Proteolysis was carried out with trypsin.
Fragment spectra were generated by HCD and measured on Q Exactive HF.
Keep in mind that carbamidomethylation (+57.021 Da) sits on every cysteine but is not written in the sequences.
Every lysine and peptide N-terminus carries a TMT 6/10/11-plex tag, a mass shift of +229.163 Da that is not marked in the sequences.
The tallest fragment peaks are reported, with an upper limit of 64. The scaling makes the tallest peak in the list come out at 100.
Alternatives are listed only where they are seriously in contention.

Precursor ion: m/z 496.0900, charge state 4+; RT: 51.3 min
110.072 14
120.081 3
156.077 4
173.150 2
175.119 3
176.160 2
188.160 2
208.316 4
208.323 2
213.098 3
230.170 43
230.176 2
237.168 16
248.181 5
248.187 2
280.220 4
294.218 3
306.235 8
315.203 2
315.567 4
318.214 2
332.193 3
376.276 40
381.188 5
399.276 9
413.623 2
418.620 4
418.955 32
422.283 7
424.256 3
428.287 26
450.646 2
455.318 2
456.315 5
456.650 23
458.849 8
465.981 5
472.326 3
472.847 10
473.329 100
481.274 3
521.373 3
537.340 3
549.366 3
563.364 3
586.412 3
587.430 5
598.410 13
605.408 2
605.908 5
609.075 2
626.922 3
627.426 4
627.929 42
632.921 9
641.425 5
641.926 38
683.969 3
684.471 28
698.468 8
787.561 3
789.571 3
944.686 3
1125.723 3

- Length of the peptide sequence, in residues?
  Residues: 10.

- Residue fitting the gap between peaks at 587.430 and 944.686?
  The peaks are 357.256 apart, matching lysine (K) with a TMT 6/10/11-plex tag with residue mass 357.258.

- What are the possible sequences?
  KKPPGSLLPK
How sure: 0.99

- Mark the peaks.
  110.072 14 n/a
120.081 3 n/a
156.077 4 n/a
173.150 2 n/a
175.119 3 n/a
176.160 2 n/a
188.160 2 n/a
208.316 4 n/a
208.323 2 n/a
213.098 3 n/a
230.170 43 tag ion
230.176 2 n/a
237.168 16 y2++
248.181 5 n/a
248.187 2 n/a
280.220 4 n/a
294.218 3 b1++
306.235 8 n/a
315.203 2 n/a
315.567 4 b2+++
318.214 2 n/a
332.193 3 n/a
376.276 40 y1
381.188 5 n/a
399.276 9 b5+++
413.623 2 n/a
418.620 4 n/a
418.955 32 n/a
422.283 7 y6++
424.256 3 n/a
428.287 26 b6+++
450.646 2 n/a
455.318 2 y2-H2O
456.315 5 n/a
456.650 23 n/a
458.849 8 n/a
465.981 5 b7+++
472.326 3 n/a
472.847 10 b2++
473.329 100 y2
481.274 3 n/a
521.373 3 b3++
537.340 3 n/a
549.366 3 n/a
563.364 3 n/a
586.412 3 y3
587.430 5 b1
598.410 13 b5++
605.408 2 n/a
605.908 5 n/a
609.075 2 n/a
626.922 3 n/a
627.426 4 n/a
627.929 42 n/a
632.921 9 b6-H2O++
641.425 5 n/a
641.926 38 b6++
683.969 3 n/a
684.471 28 n/a
698.468 8 b7++
787.561 3 n/a
789.571 3 n/a
944.686 3 b2
1125.723 3 n/a

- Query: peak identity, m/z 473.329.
  At m/z 473.329: y2, corresponding to the last 2 residues (PK), charge 1+.

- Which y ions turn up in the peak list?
  y1, y2, y3 and y6.

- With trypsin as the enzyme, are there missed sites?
  The enzyme failed to cut after K1, giving a count of 1.